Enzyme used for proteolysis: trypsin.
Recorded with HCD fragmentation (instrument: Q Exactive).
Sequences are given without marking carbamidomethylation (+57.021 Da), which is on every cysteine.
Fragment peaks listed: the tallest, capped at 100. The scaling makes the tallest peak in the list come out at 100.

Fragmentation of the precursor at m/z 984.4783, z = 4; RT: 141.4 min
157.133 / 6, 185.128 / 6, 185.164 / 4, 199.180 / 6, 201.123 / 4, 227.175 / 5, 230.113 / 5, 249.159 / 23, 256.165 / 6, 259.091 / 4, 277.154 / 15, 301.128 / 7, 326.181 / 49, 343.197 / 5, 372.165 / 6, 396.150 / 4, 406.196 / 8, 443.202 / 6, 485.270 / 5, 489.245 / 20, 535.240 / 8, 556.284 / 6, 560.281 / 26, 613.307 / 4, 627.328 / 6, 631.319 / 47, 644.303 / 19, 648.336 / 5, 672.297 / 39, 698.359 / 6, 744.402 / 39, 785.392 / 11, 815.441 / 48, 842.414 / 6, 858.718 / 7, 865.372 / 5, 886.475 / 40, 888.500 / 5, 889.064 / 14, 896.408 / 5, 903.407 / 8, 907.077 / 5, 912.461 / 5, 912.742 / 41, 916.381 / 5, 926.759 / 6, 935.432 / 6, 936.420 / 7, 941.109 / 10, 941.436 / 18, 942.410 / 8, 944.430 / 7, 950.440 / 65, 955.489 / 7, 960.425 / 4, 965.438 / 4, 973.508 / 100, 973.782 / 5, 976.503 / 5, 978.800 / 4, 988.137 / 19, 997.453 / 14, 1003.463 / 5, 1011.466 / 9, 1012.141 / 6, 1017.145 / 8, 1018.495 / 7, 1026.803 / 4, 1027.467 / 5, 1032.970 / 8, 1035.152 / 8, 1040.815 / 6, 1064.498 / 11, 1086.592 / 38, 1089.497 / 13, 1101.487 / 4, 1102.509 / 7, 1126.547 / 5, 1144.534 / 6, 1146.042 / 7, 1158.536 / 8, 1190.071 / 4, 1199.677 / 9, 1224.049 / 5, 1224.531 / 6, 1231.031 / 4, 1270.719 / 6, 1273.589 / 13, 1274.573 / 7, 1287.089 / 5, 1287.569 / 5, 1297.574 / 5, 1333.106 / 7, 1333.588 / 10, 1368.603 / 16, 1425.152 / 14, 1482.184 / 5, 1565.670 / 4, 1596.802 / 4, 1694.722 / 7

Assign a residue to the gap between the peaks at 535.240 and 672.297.
The peaks are 137.057 apart, matching histidine (H) with residue mass 137.059.

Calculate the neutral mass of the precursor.
Result 3933.884 Da; calc: (m/z − 1.00728) × 4.

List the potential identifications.
YLEEHPEVFEYEEHKDKEDFAALISAAIAAYHGL
Probability: 99%

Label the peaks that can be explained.
y10 = 973.51, b23(3+) = 950.44, y3 = 326.18, y8 = 815.44, y6 = 631.32, b22(3+) = 912.74, y9 = 886.48, y7 = 744.40, b5 = 672.30, y11 = 1086.59, y5 = 560.28, a2 = 249.16, y4 = 489.25, b24(3+) = 988.14, a5 = 644.30, b22(2+) = 1368.60, b2 = 277.15, b23(2+) = 1425.15, b8 = 997.45, b21(3+) = 889.06, b10 = 1273.59, b27(3+) = 1064.50, y12 = 1199.68, b25(3+) = 1017.15, b4 = 535.24, b3 = 406.20, b13 = 1694.72, y10-H2O = 955.49, b21(2+) = 1333.11, int(YH) = 301.13, int(AAYH) = 443.20, int(AYH) = 372.17, b26(3+) = 1040.82, int(LI-CO) = 199.18, y13 = 1270.72, int(AL) = 185.13, b9 = 1144.53, int(AL-CO) = 157.13, int(AAL) = 256.17, int(ISAA) = 343.20, b20(2+) = 1297.57, b19(2+) = 1224.05, b14(2+) = 916.38, int(SAA) = 230.11, b20(3+) = 865.37, int(LI) = 227.18, int(EEH) = 396.15, b12 = 1565.67, int(IS) = 201.12, int(EE) = 259.09

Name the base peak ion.
At m/z 973.508 the ion is y10, which denotes the last 10 residues (SAAIAAYHGL), charge 1+.